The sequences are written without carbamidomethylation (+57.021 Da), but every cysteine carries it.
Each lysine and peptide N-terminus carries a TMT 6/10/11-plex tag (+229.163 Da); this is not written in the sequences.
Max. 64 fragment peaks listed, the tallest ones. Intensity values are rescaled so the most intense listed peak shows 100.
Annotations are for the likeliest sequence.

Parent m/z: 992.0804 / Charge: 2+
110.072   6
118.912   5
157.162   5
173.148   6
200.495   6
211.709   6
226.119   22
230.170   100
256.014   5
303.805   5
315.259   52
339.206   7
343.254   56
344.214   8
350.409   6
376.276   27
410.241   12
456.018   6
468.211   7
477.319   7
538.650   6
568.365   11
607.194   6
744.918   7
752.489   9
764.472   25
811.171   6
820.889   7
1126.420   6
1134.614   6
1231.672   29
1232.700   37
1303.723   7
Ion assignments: 230.170 -> whole tag, 343.254 -> b(1), 315.259 -> a(1), 1231.672 -> y(10), 376.276 -> y(1), 764.472 -> y(5), 226.119 -> int PQ, 410.241 -> int PQLA, 568.365 -> b(3), 752.489 -> b(5), 477.319 -> y(2), 468.211 -> int PPASD, 1134.614 -> y(9)
Proposed peptides:
#1 IPQLAPPASDSTVTK (secure, 99%)
Modifications: only the fixed ones
Chemical formula: C83[13C]8H153N19[15N]2O27
Precursor mass error: +0.4 ppm
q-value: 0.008
Protein match: Serine/threonine-protein kinase N2 (PKN2, Q16513)
Location: 551-565
Protein's organism: Homo sapiens
Neutral mass: 1982.146 Da
Order taken from the database: P2-Q3, L4-A5, P7-D10, S11-V13

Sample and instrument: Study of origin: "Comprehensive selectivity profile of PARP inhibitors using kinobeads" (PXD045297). Organism(s): Homo sapiens. Sample conditions: material: lysate mix of HEK293, K-562, HepG2 cells and placenta; method: kinobeads pull-down, TMT labelled. The protein sample was treated with trypsin for digestion.